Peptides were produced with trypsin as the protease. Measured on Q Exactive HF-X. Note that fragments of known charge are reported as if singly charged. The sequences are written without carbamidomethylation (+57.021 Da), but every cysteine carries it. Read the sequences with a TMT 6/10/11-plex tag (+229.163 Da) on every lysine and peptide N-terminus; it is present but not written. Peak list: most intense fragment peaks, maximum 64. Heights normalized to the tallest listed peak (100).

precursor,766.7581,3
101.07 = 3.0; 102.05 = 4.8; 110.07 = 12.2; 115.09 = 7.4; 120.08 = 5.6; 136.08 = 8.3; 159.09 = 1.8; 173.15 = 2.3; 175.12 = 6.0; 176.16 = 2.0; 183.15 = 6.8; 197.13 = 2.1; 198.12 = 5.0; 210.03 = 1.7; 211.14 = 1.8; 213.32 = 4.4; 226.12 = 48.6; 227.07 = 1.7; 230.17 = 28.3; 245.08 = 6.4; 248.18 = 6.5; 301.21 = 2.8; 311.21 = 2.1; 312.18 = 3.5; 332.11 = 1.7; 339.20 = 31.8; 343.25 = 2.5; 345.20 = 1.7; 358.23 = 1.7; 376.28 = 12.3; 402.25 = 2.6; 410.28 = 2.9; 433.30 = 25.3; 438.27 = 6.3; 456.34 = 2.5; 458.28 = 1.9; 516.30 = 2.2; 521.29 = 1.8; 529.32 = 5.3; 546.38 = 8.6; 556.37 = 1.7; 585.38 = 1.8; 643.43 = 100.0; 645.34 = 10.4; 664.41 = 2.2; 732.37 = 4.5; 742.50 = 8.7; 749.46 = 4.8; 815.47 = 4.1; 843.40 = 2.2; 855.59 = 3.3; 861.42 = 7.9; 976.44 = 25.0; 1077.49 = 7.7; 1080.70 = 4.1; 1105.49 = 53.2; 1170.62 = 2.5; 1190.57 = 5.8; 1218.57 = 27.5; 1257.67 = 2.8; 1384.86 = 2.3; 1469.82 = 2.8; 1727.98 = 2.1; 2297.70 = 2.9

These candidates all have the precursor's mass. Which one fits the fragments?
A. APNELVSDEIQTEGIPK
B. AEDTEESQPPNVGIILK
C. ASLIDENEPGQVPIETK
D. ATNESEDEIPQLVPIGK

Best fit: D
Matched b and y fragment ions: 3 for A, 2 for B, 3 for C and 16 for D.

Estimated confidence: almost certain, 99%
Fragment annotation: 376.28 y1+, 433.30 y2+, 546.38 y3+, 643.43 y4+, 742.50 y5+, 855.59 y6+, 1080.70 y8+, 301.21 b1+, 402.25 b2+, 516.30 b3+, 645.34 b4+, 732.37 b5+, 861.42 b6+, 976.44 b7+, 1105.49 b8+, 1218.57 b9+, 843.40 b6-H2O+, 1077.49 a8+, 1190.57 a9+, 183.15 int. IP-CO, 197.13 int. VP, 198.12 int. PQ-CO, 211.14 int. IP, 226.12 int. PQ, 227.07 int. ED-H2O, 245.08 int. ED, 332.11 int. SED, 339.20 int. IPQ, 438.27 int. PQLV, 101.07 Imm-Q, 102.05 Imm-E, 230.17 whole tag